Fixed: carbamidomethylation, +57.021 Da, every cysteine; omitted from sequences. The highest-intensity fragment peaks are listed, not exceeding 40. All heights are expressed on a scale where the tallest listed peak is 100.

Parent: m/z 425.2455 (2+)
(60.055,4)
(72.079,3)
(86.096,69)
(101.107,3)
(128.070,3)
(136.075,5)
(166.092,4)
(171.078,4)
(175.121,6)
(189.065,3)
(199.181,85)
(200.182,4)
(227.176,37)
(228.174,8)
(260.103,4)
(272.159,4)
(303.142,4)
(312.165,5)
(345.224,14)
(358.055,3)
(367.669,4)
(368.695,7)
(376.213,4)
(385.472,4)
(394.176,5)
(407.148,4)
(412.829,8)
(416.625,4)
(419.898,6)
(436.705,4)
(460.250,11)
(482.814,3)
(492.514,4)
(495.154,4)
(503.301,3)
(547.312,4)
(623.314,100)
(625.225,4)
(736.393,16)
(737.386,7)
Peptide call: IIYN[Deamidated]GLR (prob. 98%)
PTMs: deamidation on N4 | Formula: C39H64N10O11 | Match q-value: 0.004 | Source protein: ABC-type dipeptide/oligopeptide/nickel transport system, substrate binding protein (dppA, I3R7C1) | Neutral mass: 848.476 Da
Peak annotations:
(60.055,4) "unknown"
(72.079,3) "unknown"
(86.096,69) "immonium L/I"
(101.107,3) "unknown"
(128.070,3) "unknown"
(136.075,5) "immonium Y"
(166.092,4) "unknown"
(171.078,4) "unknown"
(175.121,6) "y1"
(189.065,3) "unknown"
(199.181,85) "a2"
(200.182,4) "a2 M+1"
(227.176,37) "b2"
(228.174,8) "unknown"
(260.103,4) "unknown"
(272.159,4) "unknown"
(303.142,4) "unknown"
(312.165,5) "y5++"
(345.224,14) "y3"
(358.055,3) "unknown"
(367.669,4) "unknown"
(368.695,7) "unknown"
(376.213,4) "unknown"
(385.472,4) "unknown"
(394.176,5) "unknown"
(407.148,4) "unknown"
(412.829,8) "unknown"
(416.625,4) "unknown"
(419.898,6) "unknown"
(436.705,4) "unknown"
(460.250,11) "y4"
(482.814,3) "unknown"
(492.514,4) "unknown"
(495.154,4) "unknown"
(503.301,3) "unknown"
(547.312,4) "unknown"
(623.314,100) "y5"
(625.225,4) "unknown"
(736.393,16) "y6"
(737.386,7) "unknown"

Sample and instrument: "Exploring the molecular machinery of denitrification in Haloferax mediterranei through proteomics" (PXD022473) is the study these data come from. The sample material stems from Haloferax mediterranei ATCC 33500. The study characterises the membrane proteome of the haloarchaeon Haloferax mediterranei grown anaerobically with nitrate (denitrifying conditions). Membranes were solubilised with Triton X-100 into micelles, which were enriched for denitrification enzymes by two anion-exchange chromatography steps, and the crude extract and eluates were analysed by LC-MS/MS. Sample details: strain: R-4 (ATCC 33500); material: membrane fraction (detergent micelles); genotype: wild type; treatment: anaerobic with 50 mM nitrate (denitrifying); time: 6 days anaerobic incubation; medium: 20% salt water with 0.5% yeast extract; extract: Triton X-100 solubilised membrane proteins; method: reversed-phase peptide LC, positive ESI QTOF, Auto MS/MS. The proteins were cleaved with trypsin. Ions fragmented via CID.